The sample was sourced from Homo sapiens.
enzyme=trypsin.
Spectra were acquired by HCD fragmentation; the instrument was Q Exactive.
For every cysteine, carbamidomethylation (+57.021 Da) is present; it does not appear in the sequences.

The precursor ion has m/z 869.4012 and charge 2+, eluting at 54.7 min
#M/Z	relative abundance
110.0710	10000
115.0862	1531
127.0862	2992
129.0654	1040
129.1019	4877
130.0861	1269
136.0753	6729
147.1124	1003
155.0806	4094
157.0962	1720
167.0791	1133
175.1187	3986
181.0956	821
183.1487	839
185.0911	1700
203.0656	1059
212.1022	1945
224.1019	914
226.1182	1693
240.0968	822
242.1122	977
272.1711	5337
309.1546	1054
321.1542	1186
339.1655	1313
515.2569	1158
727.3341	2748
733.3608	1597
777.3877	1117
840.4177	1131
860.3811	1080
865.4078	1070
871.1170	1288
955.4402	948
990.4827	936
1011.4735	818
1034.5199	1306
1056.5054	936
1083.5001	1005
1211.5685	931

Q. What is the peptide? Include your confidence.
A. YSYLQQDLPDNPER
Match probability: 99%

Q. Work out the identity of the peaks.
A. y1 at 175.12, y4 at 515.26, y6 at 727.33, y7 at 840.42, y8 at 955.44, y9 at 1083.50, y10 at 1211.57, b8 at 1011.47, imm Y at 136.08

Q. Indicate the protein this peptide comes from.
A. Zinc finger protein RFP (TRIM27, P14373), residues 340 to 353.

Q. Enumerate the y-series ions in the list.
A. y1, y4, y6, y7, y8, y9 and y10.